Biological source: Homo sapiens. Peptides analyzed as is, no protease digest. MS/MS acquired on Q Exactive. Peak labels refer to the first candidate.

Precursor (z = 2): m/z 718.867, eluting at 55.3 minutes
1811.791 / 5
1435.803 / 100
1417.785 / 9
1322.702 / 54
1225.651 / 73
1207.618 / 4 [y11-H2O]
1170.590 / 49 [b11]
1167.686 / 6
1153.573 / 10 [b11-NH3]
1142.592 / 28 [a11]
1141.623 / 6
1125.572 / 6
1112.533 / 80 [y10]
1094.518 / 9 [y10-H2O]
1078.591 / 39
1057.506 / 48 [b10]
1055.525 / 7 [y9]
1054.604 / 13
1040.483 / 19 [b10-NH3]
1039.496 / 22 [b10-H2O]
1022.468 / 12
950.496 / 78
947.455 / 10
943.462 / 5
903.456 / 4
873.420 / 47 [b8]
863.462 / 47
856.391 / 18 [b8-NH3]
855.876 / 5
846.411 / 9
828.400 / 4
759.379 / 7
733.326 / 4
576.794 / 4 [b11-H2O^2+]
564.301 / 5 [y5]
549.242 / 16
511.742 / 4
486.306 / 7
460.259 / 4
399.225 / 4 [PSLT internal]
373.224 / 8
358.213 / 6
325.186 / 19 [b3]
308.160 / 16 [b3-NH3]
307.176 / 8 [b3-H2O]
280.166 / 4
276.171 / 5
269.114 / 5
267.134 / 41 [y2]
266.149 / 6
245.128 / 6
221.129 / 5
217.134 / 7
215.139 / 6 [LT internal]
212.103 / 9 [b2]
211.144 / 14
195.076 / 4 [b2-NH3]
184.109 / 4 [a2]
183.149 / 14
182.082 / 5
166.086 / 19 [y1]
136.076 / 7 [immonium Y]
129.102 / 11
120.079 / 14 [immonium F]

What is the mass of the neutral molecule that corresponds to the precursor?
1435.719 Da, where the mass equals 2 times (m/z − 1.00728).

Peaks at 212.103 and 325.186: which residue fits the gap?
A difference of 113.083 is observed; it matches leucine or isoleucine (L/I), residue mass 113.084.

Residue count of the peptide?
A total of 13 residues.

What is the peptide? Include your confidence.
NPIGGRYDPSLTF
ID confidence: 99%
Apparently also in the isolation window: LPFKSPIRDISY, 2+, precursor 718.40. Ions: y1 182.082; b2 211.144; y2 269.114; b3 358.213; b4 486.306; y7 863.462; y8 950.496; b9 1054.604; y9 1078.591; b10 1167.686; y10 1225.651; y11 1322.702